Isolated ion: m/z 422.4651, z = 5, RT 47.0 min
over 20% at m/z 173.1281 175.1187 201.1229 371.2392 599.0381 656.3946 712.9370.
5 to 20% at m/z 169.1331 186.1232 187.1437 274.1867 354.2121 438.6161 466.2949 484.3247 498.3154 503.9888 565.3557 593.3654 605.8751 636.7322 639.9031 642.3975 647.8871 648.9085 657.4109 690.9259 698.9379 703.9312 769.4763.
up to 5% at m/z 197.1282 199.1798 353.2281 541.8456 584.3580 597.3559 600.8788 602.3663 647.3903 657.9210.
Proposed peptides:
1) SLLTLRLSKNRITQLPVR - confident, 99%
Theoretical neutral mass: 2107.2953 Da | Precursor mass error: -2.9 ppm | Explained intensity: 76% | Bonds covered: 9 of 17 | From protein: Leucine-rich repeats and immunoglobulin-like domains protein 1 (LRIG1, Q96JA1) | Species: Homo sapiens | Precursor neutral mass: 2107.289 Da | Residues whose order the peaks leave open: S1-L2, L5-R6, S8-Q14
What each peak is: y1 (175.1187); y2 (274.1867); y3 (371.2392); y3++ (186.1232); y4 (484.3247); y11++ (656.3946); y12++ (712.9370); y14+++ (565.3557); y15+++ (599.0381); y16+++ (636.7322); b2 (201.1229); y3-H2O (353.2281); y3-NH3 (354.2121); y11-H2O++ (647.3903); y11-NH3++ (647.8871); y12-H2O++ (703.9312); b9-NH3++ (498.3154); a2 (173.1281); internal PV-CO (169.1331); internal PV (197.1282)

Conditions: Organism(s): Homo sapiens. Digest: trypsin. Fragmentation mode: HCD.